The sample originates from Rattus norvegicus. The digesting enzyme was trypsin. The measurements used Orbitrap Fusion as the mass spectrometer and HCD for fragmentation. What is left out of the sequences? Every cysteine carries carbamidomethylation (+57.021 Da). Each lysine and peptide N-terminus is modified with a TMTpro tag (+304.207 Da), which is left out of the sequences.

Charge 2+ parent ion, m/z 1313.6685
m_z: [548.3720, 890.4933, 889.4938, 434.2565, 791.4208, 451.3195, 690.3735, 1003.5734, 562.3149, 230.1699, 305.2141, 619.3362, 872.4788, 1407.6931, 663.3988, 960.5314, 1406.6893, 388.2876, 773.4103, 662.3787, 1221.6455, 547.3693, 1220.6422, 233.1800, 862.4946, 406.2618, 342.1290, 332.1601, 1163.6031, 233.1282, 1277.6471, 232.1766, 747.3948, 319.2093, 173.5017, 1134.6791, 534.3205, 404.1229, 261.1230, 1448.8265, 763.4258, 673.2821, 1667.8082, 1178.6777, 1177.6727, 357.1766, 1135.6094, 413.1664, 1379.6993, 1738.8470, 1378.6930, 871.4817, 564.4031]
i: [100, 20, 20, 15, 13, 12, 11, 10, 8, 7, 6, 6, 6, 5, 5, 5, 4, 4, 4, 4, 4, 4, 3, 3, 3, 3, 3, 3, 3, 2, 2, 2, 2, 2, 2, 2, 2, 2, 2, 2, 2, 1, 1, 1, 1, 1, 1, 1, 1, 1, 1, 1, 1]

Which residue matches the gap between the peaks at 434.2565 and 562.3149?
Subtraction gives 128.0584, which matches the residue mass of glutamine (Q) (128.0586).

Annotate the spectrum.
y1 451.3195 | y2 548.3720 | y3 663.3988 | y5 889.4938 | y6 960.5314 | b1 434.2565 | b2 562.3149 | b3 619.3362 | b4 690.3735 | b5 791.4208 | b6 890.4933 | b7 1003.5734 | b8 1163.6031 | b10 1277.6471 | b11 1406.6893 | y5-H2O 871.4817 | b5-H2O 773.4103 | b6-H2O 872.4788 | a1 406.2618 | a2 534.3205 | a4 662.3787 | a5 763.4258 | a6 862.4946 | a8 1135.6094 | a11 1378.6930 | int. PY-CO 233.1282 | int. PY 261.1230 | int. PYA 332.1601 | int. PED 342.1290 | int. CGGE 404.1229 | int. APED 413.1664 | int. PYAPED 673.2821 | whole tag 305.2141 | a11 iso1 1379.6993 | b11 iso1 1407.6931

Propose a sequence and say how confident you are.
EQGATVLCGGEPYAPEDPK (confident, 99%)

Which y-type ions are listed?
y1, y2, y3, y5 and y6.

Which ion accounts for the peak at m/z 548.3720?
m/z 548.3720 corresponds to y2, i.e. the last 2 residues (PK), charge 1+.

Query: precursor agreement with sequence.
By calculation the m/z is 1313.6694, which means an error of -0.7 ppm.

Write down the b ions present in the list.
b1, b2, b3, b4, b5, b6, b7, b8, b10 and b11.